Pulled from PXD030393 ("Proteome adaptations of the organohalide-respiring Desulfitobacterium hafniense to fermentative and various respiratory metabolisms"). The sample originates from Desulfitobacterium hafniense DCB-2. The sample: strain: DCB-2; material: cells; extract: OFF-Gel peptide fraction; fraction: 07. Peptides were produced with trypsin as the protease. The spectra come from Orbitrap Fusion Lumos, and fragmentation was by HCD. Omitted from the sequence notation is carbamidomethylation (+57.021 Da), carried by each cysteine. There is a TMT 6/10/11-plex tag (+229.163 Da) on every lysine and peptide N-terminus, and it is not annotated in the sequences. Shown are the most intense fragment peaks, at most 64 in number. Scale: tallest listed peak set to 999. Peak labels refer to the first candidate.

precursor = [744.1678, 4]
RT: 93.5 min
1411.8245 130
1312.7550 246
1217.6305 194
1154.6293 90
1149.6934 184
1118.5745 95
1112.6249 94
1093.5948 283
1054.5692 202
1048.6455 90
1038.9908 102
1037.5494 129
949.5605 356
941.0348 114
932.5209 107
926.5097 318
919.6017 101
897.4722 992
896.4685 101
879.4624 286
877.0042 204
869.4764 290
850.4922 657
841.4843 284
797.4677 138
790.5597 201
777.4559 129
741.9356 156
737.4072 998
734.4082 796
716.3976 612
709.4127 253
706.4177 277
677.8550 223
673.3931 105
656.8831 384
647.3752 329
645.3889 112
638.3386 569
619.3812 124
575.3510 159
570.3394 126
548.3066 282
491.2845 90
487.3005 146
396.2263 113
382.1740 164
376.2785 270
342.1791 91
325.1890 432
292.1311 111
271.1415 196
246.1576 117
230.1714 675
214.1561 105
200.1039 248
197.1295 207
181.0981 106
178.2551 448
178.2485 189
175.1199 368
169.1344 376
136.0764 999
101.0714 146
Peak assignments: 376.2785 [y1+], 790.5597 [y3+], 919.6017 [y4+], 1048.6455 [y5+], 1149.6934 [y6+], 575.3510 [y6++], 1312.7550 [y7+], 656.8831 [y7++], 1411.8245 [y8+], 706.4177 [y8++], 741.9356 [y9++], 777.4559 [y10++], 841.4843 [y12++], 877.0042 [y13++], 941.0348 [y14++], 491.2845 [b2+], 548.3066 [b3+], 647.3752 [b4+], 734.4082 [b5+], 897.4722 [b6+], 1093.5948 [b8+], 932.5209 [y14-NH3++], 716.3976 [b5-H2O+], 879.4624 [b6-H2O+], 619.3812 [a4+], 869.4764 [a6+], 169.1344 [int(PV-CO)], 197.1295 [int(PV)], 200.1039 [int(QA)], 271.1415 [int(NGV)], 325.1890 [int(PVQ)], 396.2263 [int(PVQA)], 101.0714 [immonium Q], 136.0764 [immonium Y], 230.1714 [intact tag]
Candidate: FNGVSYPVQAGAAAVYTEEGKK (0.99)
Modifications: only the fixed ones
Calculated monoisotopic mass: 2972.6216 Da
Precursor mass error: +6.9 ppm
Intensity explained: 61%
Bonds covered: 17 of 21
Protein: LL-diaminopimelate aminotransferase (dapL, Q18T09)
Order taken from the database: F1-N2, P7-V8, G11-A12, G20-K21